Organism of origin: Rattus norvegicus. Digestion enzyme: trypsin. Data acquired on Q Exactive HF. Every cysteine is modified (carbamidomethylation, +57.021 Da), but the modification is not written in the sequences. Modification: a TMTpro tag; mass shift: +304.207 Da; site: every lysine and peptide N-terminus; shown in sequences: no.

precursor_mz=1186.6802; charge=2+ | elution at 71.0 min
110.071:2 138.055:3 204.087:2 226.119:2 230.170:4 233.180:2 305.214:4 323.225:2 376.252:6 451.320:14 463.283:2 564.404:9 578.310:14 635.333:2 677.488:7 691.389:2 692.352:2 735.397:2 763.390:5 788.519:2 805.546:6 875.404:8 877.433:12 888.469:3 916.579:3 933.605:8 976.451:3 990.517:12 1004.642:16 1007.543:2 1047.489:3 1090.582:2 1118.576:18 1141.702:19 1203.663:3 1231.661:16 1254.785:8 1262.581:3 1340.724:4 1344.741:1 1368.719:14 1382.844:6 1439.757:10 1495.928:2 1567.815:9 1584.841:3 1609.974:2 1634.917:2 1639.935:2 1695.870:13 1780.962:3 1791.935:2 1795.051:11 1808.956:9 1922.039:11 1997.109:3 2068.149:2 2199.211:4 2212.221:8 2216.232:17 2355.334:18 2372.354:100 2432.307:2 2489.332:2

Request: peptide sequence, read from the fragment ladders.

Precursor record: m/z 1186.6802 | charge 2+ | neutral mass 2371.346 Da.

y ions in order from the C-terminus, measured from water plus a proton (19.018):
y1 451.320: +432.302 = K(+304.21)
y2 564.404: +113.084 = L/I
y3 677.488: +113.084 = L/I
y4 805.546: +128.058 = Q
y5 933.605: +128.059 = Q
y6 1004.642: +71.037 = A
y7 1141.702: +137.060 = H
y8 1254.785: +113.083 = L/I
y9 1382.844: +128.059 = Q
y10 1495.928: +113.084 = L/I
y11 1609.974: +114.046 = N
y ion 1795.051: +185.077 = a gap that could be A + N, or G + Q
y ion 1997.109: +202.058 = a gap that could be A + M, or D + S
Last y -> MH+ (whole peptide): 375.24 = A with the terminal +304.21

In the b series, reading runs from the N-terminus and begins at a proton (1.007):
b1 376.252: +375.245 = A with the terminal +304.21
b2 463.283: +87.031 = S
b3 578.310: +115.027 = D
b4 635.333: +57.023 = G
b5 692.352: +57.019 = G
b6 763.390: +71.038 = A
b7 877.433: +114.043 = N
b8 990.517: +113.084 = L/I
b9 1118.576: +128.059 = Q
b10 1231.661: +113.085 = L/I
b11 1368.719: +137.058 = H
b12 1439.757: +71.038 = A
b13 1567.815: +128.058 = Q
b14 1695.870: +128.055 = Q
b15 1808.956: +113.086 = L/I
b16 1922.039: +113.083 = L/I
Difference between MH+ less water and the last b ion: 432.30 = K(+304.21)

The match is the peptide ASDGGANIQLHAQQLLK. Its calculated mass is 2371.347 Da. The steps do not tell L from I, so the letters chosen there are not shown by the ladders.

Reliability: very strong
Matched peaks:
110.07	Imm-H
305.21	whole tag
376.25	b(1)
451.32	y(1)
463.28	b(2)
564.40	y(2)
578.31	b(3)
635.33	b(4)
677.49	y(3)
692.35	b(5)
735.40	a(6)
763.39	b(6)
788.52	y(4)-17
805.55	y(4)
877.43	b(7)
916.58	y(5)-17
933.61	y(5)
990.52	b(8)
1004.64	y(6)
1090.58	a(9)
1118.58	b(9)
1141.70	y(7)
1203.66	a(10)
1231.66	b(10)
1254.79	y(8)
1340.72	a(11)
1368.72	b(11)
1382.84	y(9)
1439.76	b(12)
1495.93	y(10)
1567.82	b(13)
1609.97	y(11)
1695.87	b(14)
1780.96	a(15)
1791.94	b(15)-17
1795.05	y(14)
1808.96	b(15)
1922.04	b(16)
1997.11	y(16)
2372.35	precursor